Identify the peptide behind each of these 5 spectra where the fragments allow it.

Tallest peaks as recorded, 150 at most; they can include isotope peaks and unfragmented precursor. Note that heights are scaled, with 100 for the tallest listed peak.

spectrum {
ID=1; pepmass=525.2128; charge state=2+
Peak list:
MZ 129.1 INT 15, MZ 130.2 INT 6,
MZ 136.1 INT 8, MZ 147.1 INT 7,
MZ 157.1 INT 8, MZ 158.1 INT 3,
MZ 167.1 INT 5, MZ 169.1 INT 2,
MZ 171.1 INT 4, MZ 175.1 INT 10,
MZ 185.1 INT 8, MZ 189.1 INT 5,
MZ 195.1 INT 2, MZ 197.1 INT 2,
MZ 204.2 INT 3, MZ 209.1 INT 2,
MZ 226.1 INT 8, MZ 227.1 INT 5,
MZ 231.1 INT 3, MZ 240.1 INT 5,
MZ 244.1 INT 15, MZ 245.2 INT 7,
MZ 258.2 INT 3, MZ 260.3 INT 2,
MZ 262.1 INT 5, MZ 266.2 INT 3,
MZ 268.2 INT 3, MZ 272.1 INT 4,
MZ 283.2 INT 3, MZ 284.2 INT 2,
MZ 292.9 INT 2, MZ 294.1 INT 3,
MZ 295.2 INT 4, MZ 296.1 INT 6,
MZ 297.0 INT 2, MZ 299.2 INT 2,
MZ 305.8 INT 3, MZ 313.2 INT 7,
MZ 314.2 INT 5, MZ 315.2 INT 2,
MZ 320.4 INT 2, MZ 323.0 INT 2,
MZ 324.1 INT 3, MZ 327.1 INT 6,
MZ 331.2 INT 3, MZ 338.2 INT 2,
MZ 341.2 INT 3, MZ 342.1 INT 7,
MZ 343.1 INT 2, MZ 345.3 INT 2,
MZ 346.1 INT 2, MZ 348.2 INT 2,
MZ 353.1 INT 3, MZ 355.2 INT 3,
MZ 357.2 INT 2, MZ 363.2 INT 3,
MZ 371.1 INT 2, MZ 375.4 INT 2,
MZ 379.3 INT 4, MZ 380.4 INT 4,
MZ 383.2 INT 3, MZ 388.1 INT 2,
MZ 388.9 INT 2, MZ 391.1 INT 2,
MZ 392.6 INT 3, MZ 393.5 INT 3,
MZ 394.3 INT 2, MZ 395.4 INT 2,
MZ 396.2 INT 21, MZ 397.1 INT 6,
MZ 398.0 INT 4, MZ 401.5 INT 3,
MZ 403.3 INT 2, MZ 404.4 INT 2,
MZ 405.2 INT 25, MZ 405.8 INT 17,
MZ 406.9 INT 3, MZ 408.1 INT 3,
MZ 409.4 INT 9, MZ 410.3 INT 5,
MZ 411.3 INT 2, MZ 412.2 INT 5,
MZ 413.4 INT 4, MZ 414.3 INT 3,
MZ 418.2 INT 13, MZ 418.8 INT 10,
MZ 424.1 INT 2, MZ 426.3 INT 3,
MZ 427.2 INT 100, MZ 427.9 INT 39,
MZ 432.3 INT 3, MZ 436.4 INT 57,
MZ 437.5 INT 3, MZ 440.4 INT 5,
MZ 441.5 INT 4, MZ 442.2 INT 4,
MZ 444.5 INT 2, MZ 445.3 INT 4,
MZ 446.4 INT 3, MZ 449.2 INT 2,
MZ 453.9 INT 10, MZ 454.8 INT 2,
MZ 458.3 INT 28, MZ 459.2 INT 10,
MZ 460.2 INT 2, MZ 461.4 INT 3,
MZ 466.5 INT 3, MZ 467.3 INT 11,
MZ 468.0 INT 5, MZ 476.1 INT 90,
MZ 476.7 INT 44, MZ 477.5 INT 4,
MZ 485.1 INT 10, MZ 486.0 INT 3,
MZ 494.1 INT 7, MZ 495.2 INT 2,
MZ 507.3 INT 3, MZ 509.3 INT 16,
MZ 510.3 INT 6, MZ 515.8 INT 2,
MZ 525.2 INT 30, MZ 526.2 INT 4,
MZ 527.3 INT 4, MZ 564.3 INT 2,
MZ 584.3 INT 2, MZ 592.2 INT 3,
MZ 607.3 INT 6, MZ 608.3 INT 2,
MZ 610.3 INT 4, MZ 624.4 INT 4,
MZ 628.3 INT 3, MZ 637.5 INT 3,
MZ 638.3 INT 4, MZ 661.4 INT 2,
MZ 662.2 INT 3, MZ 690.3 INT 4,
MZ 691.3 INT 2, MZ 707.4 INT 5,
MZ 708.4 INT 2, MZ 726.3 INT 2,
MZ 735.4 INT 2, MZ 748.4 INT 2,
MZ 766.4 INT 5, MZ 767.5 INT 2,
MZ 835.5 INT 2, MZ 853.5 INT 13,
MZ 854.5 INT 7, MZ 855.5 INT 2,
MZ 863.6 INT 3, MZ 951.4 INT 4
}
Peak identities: p-H3PO4++ (476.1), y(4) (458.3), y(2)-H2O (244.1), y(1) (175.1), y(4) 13C (459.2), y(1)-H2O (157.1), b(2)-H3PO4 (226.1), b(4)-H3PO4 (494.1), b(3)-H3PO4 (327.1), y(2) (262.1), b(6)-H3PO4 (690.3), b(4) (592.2), y(6)-H3PO4 (628.3), b(2) (324.1), b(4)-H3PO4 13C (495.2), b(6)-H3PO4 13C (691.3)
Best candidate: S[Phospho]RTS[Phospho]PVSR
Reliability: likely, 65%
Next best: SRT[Phospho]S[Phospho]PVSR, long shot, 30%

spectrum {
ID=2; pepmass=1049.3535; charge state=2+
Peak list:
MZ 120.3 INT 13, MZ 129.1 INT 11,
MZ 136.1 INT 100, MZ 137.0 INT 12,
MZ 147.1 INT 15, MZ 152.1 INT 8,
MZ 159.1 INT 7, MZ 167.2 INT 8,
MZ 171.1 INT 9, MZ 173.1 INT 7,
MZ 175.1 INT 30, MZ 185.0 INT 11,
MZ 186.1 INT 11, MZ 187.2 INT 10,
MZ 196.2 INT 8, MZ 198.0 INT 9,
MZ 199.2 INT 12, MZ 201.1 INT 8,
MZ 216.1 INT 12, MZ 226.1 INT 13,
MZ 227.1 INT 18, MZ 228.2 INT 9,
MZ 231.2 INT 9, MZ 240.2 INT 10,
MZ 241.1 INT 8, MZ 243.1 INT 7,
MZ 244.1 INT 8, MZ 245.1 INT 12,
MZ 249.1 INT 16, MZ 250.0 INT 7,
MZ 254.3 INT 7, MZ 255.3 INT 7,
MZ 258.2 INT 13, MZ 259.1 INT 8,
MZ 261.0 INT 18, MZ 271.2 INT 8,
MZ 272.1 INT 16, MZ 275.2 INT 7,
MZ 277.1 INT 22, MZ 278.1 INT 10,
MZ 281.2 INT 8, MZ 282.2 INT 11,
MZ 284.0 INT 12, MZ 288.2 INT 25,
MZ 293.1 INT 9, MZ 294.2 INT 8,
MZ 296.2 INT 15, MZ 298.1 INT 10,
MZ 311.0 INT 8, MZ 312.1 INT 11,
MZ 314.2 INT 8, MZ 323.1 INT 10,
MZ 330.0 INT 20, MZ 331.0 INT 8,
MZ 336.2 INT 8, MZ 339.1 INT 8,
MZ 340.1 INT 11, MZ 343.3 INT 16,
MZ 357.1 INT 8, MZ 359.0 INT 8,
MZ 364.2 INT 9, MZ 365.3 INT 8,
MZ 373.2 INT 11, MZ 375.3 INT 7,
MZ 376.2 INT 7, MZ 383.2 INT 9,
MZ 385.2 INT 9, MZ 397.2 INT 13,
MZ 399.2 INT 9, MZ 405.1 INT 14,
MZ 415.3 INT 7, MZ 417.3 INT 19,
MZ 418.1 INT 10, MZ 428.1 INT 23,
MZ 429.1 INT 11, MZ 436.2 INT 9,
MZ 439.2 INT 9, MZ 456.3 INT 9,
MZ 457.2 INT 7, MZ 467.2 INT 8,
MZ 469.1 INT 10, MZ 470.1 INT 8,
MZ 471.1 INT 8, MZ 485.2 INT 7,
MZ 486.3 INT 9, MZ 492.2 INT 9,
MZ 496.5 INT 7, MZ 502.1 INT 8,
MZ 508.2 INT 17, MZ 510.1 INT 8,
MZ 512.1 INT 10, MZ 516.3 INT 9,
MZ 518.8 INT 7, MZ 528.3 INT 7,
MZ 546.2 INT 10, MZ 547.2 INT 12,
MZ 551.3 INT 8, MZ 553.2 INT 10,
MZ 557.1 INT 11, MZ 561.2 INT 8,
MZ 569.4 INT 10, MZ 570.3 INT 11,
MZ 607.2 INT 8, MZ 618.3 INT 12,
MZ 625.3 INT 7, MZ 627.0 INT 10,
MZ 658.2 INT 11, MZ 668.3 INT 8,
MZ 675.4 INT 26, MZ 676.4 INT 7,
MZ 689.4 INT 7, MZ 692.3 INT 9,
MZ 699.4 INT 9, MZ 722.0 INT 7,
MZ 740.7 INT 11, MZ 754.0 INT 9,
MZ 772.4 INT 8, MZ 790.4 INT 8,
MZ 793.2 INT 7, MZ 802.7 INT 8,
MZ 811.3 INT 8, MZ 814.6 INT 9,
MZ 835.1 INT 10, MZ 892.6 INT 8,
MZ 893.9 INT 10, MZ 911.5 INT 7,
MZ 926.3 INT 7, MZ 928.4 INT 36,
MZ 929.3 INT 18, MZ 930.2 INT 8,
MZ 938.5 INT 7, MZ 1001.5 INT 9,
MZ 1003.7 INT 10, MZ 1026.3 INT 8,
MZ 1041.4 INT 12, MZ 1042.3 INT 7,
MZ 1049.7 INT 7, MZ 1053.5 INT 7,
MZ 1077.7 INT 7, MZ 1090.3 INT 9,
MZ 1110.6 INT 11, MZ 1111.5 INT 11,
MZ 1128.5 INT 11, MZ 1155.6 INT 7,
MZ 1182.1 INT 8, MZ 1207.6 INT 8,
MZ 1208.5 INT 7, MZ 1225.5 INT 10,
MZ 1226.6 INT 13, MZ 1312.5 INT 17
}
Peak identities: y(1) (175.1), y(5) (675.4), y(2) (288.2), b(2) (277.1), y(3) (417.3), a(2) (249.1), b(3) (405.1), y(10)-H3PO4 (1226.6), y(4) (546.2), b(4) (492.2), y(3)-H2O (399.2), b(5)-H3PO4 (561.2), y(8)-H3PO4 (1026.3), y(6) (790.4), y(2)-NH3 (271.2), y(4)-H2O (528.3), y(14)++ (911.5)
Best candidate: FEQSS[Phospho]DSIS[Phospho]S[Phospho]DEEELR
Reliability: toss-up, 45%
Next best: FEQSS[Phospho]DS[Phospho]ISS[Phospho]DEEELR, long shot, 15%; FEQSS[Phospho]DS[Phospho]IS[Phospho]SDEEELR, long shot, 15%; FEQS[Phospho]SDSIS[Phospho]S[Phospho]DEEELR, long shot, 10%

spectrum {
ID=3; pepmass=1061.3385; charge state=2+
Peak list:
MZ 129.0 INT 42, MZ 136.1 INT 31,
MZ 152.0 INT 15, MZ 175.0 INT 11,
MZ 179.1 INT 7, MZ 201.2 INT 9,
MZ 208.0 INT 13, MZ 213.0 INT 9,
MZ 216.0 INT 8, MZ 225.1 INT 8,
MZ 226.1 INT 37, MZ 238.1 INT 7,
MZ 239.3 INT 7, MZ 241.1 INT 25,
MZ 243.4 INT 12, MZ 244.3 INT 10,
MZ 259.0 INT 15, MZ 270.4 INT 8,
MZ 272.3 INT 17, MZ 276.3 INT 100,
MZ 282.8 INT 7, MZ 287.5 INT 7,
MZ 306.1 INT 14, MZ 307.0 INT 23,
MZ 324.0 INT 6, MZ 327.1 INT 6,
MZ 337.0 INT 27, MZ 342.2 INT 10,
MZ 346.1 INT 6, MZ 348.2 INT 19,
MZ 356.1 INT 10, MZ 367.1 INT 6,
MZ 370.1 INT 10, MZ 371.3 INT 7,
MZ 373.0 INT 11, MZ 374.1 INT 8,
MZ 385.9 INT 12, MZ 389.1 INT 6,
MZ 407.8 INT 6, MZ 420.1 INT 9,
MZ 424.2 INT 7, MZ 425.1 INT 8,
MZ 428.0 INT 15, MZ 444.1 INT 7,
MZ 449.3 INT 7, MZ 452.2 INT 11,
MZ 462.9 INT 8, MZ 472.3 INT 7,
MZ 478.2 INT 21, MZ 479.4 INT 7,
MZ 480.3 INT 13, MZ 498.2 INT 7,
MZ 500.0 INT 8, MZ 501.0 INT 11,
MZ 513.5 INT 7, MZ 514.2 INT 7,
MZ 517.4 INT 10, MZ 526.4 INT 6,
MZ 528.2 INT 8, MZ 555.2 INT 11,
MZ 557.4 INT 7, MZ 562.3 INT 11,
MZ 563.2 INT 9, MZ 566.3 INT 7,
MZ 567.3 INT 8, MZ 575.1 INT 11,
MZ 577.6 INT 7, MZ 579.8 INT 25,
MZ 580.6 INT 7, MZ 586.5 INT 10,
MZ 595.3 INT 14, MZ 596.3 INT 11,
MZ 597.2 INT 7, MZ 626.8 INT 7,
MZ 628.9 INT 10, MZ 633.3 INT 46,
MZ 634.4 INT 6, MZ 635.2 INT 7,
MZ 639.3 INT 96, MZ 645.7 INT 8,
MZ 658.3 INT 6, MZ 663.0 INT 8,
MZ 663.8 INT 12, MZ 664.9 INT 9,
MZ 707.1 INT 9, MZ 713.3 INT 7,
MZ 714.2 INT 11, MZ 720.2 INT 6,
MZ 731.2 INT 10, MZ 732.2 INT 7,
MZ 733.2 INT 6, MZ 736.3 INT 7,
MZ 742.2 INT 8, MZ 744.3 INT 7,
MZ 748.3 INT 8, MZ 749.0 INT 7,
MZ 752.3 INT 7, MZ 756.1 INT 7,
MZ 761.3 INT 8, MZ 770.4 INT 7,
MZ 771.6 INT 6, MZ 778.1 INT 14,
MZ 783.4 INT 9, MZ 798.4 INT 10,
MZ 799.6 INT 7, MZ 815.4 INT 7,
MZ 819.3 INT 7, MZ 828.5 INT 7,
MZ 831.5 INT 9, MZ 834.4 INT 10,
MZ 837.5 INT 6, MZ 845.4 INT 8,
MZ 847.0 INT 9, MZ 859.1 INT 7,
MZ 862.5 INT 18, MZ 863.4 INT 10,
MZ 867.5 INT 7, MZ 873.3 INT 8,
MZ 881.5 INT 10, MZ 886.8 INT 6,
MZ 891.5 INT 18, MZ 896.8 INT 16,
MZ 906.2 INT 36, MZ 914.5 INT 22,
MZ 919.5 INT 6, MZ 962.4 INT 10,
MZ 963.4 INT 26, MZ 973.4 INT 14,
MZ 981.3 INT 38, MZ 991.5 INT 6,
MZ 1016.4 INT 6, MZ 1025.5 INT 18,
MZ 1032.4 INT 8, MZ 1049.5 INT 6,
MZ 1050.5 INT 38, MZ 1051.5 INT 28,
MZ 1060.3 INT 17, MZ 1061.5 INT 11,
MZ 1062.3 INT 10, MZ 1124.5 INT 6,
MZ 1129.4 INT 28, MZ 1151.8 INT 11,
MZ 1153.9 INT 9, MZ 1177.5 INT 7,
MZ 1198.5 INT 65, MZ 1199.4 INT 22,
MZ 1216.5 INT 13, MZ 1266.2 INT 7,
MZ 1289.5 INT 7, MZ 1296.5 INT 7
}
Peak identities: y(2) (276.3), y(6) (633.3), b(2)-H2O (241.1), y(11)++ (579.8), y(9) (862.5), b(2) (259.0), y(1) (175.0), y(5) (562.3), b(3)-H2O (370.1), y(9) 13C (863.4), y(7) (748.3), y(9)-NH3 (845.4), y(6) 13C (634.4), y(10) (991.5)
Best candidate: EEENKS[Phospho]S[Phospho]S[Phospho]EGGDAGNDTR
Reliability: near certain, 99%
Elemental formula: C70H115N24O46P3 | Cleavages seen: 9 of 17 | Residues whose order the peaks leave open: E3-S7, G14-D16

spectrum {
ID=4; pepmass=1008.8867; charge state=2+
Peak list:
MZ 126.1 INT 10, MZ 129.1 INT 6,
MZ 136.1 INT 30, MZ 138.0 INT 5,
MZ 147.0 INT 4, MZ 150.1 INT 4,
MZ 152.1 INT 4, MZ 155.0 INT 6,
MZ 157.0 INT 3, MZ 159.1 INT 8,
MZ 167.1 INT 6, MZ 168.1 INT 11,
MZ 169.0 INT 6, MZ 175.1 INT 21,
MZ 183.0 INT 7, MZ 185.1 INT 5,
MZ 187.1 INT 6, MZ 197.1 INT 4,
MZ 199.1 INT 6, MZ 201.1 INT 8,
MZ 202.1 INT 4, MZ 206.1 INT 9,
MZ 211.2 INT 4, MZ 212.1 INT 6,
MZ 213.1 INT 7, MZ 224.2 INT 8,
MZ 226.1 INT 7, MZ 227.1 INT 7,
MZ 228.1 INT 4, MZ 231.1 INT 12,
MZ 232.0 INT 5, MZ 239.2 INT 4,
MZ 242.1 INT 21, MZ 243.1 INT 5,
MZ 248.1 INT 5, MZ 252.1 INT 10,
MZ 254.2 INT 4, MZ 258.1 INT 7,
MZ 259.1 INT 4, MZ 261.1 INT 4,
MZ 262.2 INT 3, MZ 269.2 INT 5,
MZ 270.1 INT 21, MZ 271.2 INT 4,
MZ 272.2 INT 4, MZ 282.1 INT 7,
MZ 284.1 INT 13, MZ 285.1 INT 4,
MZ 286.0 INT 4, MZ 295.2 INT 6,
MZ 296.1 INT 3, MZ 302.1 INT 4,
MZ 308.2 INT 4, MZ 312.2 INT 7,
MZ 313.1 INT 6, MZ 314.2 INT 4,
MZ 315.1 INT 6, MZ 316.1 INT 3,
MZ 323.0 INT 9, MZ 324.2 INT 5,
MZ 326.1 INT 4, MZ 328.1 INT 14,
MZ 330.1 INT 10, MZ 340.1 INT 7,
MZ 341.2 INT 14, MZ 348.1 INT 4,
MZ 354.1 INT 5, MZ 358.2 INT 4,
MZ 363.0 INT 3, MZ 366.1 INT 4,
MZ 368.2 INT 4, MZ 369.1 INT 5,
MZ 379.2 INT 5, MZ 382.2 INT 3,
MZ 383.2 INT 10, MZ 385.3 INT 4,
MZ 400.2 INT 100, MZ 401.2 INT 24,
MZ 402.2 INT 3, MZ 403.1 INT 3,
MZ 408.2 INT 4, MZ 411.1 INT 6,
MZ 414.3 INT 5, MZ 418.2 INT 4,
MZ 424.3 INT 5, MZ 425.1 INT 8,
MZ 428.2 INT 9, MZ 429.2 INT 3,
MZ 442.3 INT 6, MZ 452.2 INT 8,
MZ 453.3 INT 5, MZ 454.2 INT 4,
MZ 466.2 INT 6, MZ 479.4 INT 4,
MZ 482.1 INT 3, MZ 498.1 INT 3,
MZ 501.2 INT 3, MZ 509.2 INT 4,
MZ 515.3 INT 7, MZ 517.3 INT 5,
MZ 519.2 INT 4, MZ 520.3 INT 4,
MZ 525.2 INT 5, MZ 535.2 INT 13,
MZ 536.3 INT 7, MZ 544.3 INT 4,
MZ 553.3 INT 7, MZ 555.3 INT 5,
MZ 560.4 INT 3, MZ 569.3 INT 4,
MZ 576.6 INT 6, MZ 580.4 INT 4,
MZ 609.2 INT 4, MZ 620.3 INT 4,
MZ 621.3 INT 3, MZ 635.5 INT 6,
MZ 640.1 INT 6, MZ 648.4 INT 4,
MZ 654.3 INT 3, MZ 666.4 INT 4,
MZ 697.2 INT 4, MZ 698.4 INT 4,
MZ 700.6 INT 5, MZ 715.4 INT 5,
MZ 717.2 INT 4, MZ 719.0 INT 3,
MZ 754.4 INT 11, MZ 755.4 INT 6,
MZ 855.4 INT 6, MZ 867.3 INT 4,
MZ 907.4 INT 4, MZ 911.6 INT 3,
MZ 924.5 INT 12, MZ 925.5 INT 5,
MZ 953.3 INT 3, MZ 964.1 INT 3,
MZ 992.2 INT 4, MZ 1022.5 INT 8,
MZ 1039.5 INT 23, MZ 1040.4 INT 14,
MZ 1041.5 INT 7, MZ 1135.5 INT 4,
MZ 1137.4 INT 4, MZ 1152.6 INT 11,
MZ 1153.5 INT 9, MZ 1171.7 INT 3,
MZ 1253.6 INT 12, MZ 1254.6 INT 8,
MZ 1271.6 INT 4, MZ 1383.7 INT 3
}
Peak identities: y(3) (400.2), y(3) 13C (401.2), b(3)-H3PO4 (270.1), y(1) (175.1), b(4)-H3PO4 (341.2), y(7)-H2O (754.4), y(3)-NH3 (383.2), y(8)-H3PO4++ (428.2), y(9)-H2O (1022.5), y(4) (515.3), a(2) (227.1), a(3) (340.1), y(8)-H3PO4 (855.4), y(6) (715.4), y(10)-H2O (1137.4), b(3) (368.2), b(2)-H3PO4 (157.0), y(8) (953.3)
Best candidate: SS[Phospho]LAET[Phospho]LDST[Phospho]GSLDPQR
Reliability: long shot, 15%
Next best: S[Phospho]SLAET[Phospho]LDST[Phospho]GSLDPQR, long shot, 10%; S[Phospho]SLAETLDS[Phospho]T[Phospho]GSLDPQR, long shot, 10%; SS[Phospho]LAET[Phospho]LDSTGS[Phospho]LDPQR, long shot, 10%

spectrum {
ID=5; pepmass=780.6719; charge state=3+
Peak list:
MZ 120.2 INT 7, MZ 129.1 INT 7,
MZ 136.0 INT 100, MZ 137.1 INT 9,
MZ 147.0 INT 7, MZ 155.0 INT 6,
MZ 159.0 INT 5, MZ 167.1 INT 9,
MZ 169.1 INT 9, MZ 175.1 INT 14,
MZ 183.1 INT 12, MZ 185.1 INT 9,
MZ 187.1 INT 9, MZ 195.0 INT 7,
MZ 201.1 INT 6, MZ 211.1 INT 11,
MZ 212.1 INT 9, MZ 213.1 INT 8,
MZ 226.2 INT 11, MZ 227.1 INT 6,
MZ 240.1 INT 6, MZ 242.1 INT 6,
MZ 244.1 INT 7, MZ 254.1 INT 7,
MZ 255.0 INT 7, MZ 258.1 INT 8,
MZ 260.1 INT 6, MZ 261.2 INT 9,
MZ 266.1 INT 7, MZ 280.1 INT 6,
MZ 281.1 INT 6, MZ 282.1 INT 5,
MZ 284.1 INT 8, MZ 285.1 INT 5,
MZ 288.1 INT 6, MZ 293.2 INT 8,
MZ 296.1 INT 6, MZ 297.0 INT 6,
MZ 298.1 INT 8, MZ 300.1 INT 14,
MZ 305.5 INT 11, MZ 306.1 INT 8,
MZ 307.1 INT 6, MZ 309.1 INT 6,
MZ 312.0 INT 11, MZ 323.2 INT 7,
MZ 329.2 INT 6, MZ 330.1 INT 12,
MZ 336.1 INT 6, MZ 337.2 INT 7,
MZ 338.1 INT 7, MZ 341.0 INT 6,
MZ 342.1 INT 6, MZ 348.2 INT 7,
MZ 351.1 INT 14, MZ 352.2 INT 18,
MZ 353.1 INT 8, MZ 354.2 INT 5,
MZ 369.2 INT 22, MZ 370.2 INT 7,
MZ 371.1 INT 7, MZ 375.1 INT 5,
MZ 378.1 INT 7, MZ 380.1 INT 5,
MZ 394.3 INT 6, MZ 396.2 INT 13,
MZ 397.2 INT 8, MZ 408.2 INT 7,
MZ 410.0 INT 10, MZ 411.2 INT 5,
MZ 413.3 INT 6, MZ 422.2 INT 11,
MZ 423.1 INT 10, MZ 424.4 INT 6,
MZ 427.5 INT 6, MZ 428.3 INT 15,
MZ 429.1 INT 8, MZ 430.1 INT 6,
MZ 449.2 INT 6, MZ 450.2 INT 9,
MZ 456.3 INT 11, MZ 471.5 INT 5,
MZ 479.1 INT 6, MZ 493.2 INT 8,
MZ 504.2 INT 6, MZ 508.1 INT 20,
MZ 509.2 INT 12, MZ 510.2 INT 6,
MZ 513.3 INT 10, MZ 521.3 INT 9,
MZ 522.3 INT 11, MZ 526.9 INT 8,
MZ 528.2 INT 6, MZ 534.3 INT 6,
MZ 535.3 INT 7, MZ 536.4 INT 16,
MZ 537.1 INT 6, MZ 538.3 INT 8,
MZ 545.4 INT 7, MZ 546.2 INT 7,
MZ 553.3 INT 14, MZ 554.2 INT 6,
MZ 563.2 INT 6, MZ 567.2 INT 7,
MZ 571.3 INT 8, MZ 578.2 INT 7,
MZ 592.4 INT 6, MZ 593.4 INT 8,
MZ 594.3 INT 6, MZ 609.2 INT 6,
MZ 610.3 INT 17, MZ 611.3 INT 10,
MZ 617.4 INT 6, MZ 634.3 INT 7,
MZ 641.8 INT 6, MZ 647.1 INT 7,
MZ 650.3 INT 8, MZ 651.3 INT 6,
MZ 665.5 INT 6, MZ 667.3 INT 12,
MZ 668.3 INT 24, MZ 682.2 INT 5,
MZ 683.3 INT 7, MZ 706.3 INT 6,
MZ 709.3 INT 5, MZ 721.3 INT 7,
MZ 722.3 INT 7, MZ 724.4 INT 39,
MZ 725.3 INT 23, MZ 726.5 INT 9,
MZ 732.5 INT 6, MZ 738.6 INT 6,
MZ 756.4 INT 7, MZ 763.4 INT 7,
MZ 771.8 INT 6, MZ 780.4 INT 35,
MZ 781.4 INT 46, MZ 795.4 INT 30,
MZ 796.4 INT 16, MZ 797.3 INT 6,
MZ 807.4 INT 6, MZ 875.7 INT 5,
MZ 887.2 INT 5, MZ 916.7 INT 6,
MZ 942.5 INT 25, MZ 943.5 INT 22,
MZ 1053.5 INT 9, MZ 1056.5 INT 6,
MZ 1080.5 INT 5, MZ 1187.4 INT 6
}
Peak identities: y(8) (724.4), y(9) (795.4), y(10) (942.5), y(8) 13C (725.3), y(3) (369.2), y(3)-NH3 (352.2), y(6) (610.3), y(9) 13C (796.4), y(1) (175.1), b(4)-H3PO4 or y(3)-H2O (351.1), y(7) (667.3), b(2)-H3PO4 (183.1), y(4) (456.3), y(5) (513.3), y(3)++ (185.1), y(3) 13C (370.2), b(3) (378.1), b(6)-H3PO4 (535.3), b(5) (546.2), b(2) (281.1), y(8)-H2O (706.3), b(4) (449.2)
Best candidate: IS[Phospho]PAPSDSS[Phospho]PGELFAGGPGSPPR
Reliability: toss-up, 45%
Next best: ISPAPSDS[Phospho]S[Phospho]PGELFAGGPGSPPR, long shot, 30%; IS[Phospho]PAPSDS[Phospho]SPGELFAGGPGSPPR, long shot, 10%; ISPAPS[Phospho]DSS[Phospho]PGELFAGGPGSPPR, long shot, 10%

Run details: Material from Mus musculus was analysed. The spectra were recorded on Orbitrap Fusion Lumos. Fragment masses are of low resolution, good to about 0.5 m/z.